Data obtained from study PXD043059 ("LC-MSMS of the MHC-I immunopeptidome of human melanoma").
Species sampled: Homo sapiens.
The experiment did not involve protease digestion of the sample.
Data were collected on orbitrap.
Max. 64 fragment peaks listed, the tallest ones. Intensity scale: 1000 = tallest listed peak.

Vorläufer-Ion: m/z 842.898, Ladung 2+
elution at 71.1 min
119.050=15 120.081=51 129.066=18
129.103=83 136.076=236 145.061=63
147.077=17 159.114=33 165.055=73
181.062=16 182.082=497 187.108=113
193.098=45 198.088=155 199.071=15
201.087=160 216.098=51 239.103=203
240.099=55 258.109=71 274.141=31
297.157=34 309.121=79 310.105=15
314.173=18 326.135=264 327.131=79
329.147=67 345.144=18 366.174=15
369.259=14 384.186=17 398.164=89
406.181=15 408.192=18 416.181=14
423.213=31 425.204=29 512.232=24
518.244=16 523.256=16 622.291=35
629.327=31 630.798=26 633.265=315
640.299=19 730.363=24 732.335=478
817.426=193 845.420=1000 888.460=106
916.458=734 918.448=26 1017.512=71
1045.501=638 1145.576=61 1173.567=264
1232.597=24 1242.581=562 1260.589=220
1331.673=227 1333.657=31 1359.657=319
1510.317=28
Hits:
- RTMEDVIAEQSVSGY: almost certain, 99%
PTMs: none
Theoretical neutral mass: 1683.7774 Da
Intensity explained: 86%
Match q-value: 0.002
From protein: Transmembrane protein 64 (TMEM64, Q6YI46)
Residues: 297-311
Neutral mass: 1683.781 Da
Residues whose order the peaks leave open: R1-E4
Interpreted peaks:
182.082 y1
239.103 y2
326.135 y3
425.204 y4
512.232 y5
640.299 y6
518.244 b4
633.265 b5
732.335 b6
845.420 b7
423.213 b7++
916.458 b8
1045.501 b9
523.256 b9++
1173.567 b10
1260.589 b11
630.798 b11++
1359.657 b12
1242.581 b11-H2O
817.426 a7
888.460 a8
1232.597 a11
145.061 internal SG
159.114 internal SV-CO
187.108 internal SV
198.088 internal QS-H2O
201.087 internal AE
216.098 internal QS
240.099 internal EQ-H2O
258.109 internal EQ
274.141 internal SVS
314.173 internal IAE
327.131 internal EQS-H2O
329.147 internal AEQ
345.144 internal EQS
416.181 internal AEQS
136.076 imm Y